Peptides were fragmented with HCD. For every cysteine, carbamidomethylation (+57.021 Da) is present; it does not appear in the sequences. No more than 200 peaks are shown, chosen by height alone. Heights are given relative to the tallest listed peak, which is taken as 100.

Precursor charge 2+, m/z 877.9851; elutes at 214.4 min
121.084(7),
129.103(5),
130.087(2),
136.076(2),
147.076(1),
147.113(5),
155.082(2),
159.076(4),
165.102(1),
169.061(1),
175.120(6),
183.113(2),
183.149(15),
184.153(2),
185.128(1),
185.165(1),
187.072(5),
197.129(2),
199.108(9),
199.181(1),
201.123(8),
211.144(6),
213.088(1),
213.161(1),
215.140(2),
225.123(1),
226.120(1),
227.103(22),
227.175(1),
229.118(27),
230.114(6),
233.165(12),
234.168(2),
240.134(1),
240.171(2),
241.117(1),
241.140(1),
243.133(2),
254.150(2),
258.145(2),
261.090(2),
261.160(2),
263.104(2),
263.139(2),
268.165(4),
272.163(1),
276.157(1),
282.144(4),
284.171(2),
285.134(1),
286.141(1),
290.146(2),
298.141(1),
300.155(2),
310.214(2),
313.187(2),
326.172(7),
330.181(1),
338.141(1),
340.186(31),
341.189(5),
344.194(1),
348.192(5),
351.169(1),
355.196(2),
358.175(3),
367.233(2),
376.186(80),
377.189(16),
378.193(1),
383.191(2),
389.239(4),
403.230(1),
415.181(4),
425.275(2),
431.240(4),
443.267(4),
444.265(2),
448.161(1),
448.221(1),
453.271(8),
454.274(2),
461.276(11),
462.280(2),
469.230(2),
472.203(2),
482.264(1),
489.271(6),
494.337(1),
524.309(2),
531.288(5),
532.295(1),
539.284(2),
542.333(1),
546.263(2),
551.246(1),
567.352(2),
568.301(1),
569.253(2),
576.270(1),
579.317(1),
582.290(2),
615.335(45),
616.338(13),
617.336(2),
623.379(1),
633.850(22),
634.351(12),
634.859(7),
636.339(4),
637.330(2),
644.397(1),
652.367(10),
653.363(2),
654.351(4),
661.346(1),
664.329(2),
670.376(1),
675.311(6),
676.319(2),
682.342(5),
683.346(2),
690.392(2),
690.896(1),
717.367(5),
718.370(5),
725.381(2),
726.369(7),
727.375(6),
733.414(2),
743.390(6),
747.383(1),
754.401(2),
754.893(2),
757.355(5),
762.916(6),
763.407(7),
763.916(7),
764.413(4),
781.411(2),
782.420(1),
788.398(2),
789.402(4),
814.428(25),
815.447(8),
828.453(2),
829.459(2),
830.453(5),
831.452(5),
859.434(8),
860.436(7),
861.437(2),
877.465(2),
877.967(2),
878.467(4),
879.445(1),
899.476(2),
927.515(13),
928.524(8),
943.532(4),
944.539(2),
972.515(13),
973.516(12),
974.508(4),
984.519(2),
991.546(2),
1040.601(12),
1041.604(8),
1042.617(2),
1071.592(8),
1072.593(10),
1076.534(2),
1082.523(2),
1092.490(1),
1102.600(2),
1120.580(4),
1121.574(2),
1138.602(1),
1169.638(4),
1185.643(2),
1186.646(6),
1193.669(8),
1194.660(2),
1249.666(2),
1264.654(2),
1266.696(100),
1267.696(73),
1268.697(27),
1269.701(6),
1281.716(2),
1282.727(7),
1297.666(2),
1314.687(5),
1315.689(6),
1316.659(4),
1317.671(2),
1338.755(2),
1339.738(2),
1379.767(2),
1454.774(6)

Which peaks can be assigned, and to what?
m/z 147.113: y1
m/z 276.157: y2
m/z 389.239: y3
m/z 615.335: y5
m/z 743.390: y6
m/z 814.428: y7
m/z 927.515: y8
m/z 1040.601: y9
m/z 1169.638: y10
m/z 1266.696: y11
m/z 633.850: y11 2+
m/z 1379.767: y12
m/z 690.392: y12 2+
m/z 229.118: b2
m/z 376.186: b3
m/z 489.271: b4
m/z 828.453: b7
m/z 129.103: y1-H2O
m/z 130.087: y1-NH3
m/z 258.145: y2-H2O
m/z 725.381: y6-H2O
m/z 726.369: y6-NH3
m/z 1249.666: y11-NH3
m/z 358.175: b3-H2O
m/z 201.123: a2
m/z 348.192: a3
m/z 461.276: a4
m/z 183.149: internal IP-CO
m/z 185.128: internal IA
m/z 199.108: internal PE-CO
m/z 199.181: internal LI-CO
m/z 211.144: internal IP
m/z 215.140: internal EL-CO
m/z 225.123: internal EL-H2O
m/z 226.120: internal QP
m/z 227.103: internal PE
m/z 227.175: internal LI
m/z 233.165: internal FI-CO
m/z 243.133: internal EL
m/z 261.160: internal FI
m/z 263.104: internal DF
m/z 313.187: internal IAQ
m/z 340.186: internal IPE
m/z 453.271: internal IPEL
m/z 469.230: internal PELE
m/z 524.309: internal PELIA
m/z 652.367: internal PELIAQ
m/z 184.153: internal IP-CO iso1
m/z 234.168: internal FI-CO iso1
m/z 341.189: internal IPE iso1
m/z 377.189: b3 iso1
m/z 378.193: b3 iso2
m/z 454.274: internal IPEL iso1
m/z 462.280: a4 iso1
m/z 616.338: y5 iso1
m/z 617.336: y5 iso2
m/z 634.351: y11 2+ iso1
m/z 690.896: y12 2+ iso1
m/z 727.375: y6-NH3 iso1
m/z 829.459: b7 iso1
m/z 928.524: y8 iso1
m/z 1041.604: y9 iso1
m/z 1042.617: y9 iso2
m/z 1267.696: y11 iso1
m/z 1268.697: y11 iso2
m/z 1269.701: y11 iso3

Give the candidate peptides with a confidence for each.
- LDFIPELIAQPELEK (confidence 99%)

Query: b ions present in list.
b2, b3, b4 and b7.

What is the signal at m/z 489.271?
The peak at m/z 489.271 is assigned to b4, which represents the first 4 residues (LDFI), charge 1+.